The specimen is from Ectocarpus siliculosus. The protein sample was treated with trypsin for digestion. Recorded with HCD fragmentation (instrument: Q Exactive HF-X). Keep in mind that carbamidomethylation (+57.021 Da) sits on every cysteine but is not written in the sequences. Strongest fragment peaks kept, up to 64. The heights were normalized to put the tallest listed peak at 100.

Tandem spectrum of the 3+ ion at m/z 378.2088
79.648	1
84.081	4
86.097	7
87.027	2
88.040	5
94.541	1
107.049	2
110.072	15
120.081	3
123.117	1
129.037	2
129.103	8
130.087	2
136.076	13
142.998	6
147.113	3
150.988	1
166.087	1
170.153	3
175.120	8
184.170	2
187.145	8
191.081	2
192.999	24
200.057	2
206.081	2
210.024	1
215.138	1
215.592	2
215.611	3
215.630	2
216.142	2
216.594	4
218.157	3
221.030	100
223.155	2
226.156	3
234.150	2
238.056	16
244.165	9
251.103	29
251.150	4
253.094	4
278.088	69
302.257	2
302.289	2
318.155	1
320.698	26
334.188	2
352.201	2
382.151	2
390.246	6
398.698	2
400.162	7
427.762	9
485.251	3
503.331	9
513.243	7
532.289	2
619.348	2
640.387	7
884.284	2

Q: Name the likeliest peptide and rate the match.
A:
#1 DYTIHLSKR | 98%

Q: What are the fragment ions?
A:
m/z 84.081: immonium K-NH3
m/z 86.097: immonium L/I
m/z 88.040: a1
m/z 110.072: immonium H
m/z 136.076: immonium Y
m/z 175.120: y1
m/z 251.103: a2
m/z 320.698: y5++
m/z 334.188: internal TIH-H2O
m/z 352.201: internal TIH
m/z 390.246: y3
m/z 427.762: y7++
m/z 503.331: y4
m/z 640.387: y5

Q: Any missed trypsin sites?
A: n = 1; after K8.

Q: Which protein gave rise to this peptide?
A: 60S ribosomal protein L31 (Esi_0141_0063, D8LF70), residues 14 to 22.